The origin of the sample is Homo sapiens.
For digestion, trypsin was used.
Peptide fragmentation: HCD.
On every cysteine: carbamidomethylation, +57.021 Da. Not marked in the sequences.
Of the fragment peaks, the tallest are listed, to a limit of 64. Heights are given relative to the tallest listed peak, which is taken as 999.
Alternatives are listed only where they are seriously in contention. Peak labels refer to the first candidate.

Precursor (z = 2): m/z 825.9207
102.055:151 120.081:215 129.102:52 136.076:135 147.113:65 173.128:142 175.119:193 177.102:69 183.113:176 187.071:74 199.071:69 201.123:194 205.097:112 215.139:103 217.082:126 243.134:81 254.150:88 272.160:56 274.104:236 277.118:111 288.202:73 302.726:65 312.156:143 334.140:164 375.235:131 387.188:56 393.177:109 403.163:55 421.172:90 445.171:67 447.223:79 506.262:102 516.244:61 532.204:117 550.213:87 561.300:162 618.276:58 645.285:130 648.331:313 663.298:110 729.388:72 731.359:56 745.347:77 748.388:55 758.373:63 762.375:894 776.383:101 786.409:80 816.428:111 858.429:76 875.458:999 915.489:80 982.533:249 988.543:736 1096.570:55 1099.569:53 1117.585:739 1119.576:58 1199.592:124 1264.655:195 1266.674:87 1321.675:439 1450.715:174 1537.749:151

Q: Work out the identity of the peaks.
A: {"y1": 175.119, "y2": 288.202, "y3": 375.235, "y5": 561.300, "y6": 648.331, "y7": 762.375, "y8": 875.458, "y9": 988.543, "y10": 1117.585, "y11": 1264.655, "y12": 1321.675, "y13": 1450.715, "y14": 1537.749, "b2": 201.123, "b4": 387.188, "b6": 663.298, "b7": 776.383, "y7-NH3": 745.347, "y8-NH3": 858.429, "y10-H2O": 1099.569, "b2-H2O": 183.113, "b3-H2O": 312.156, "b5-H2O": 516.244, "b6-H2O": 645.285, "b7-H2O": 758.373, "a2": 173.128, "a7": 748.388, "int(GF-CO)": 177.102, "int(EG)": 187.071, "int(SE-H2O)": 199.071, "int(GF)": 205.097, "int(EL-CO)": 215.139, "int(SE)": 217.082, "int(EL)": 243.134, "int(SEG)": 274.104, "int(FE)": 277.118, "int(EGF)": 334.140, "int(SEGF)": 421.172, "int(GFEL)": 447.223, "imm E": 102.055, "imm F": 120.081}

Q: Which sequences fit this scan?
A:
  ISEGFELLNSGQ[+0.9840]SIR, confident

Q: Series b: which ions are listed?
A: b2, b4, b6 and b7.

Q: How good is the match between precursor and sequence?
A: +0.5 ppm, based on a calculated m/z of 825.9203.

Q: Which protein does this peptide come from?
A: All-trans-retinol dehydrogenase [NAD(+)] ADH7 (ADH7, P40394), residues 367 to 381.

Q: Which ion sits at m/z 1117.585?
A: m/z 1117.585 is identified as y10, representing the last 10 residues (ELLNSGQSIR), charge 1+.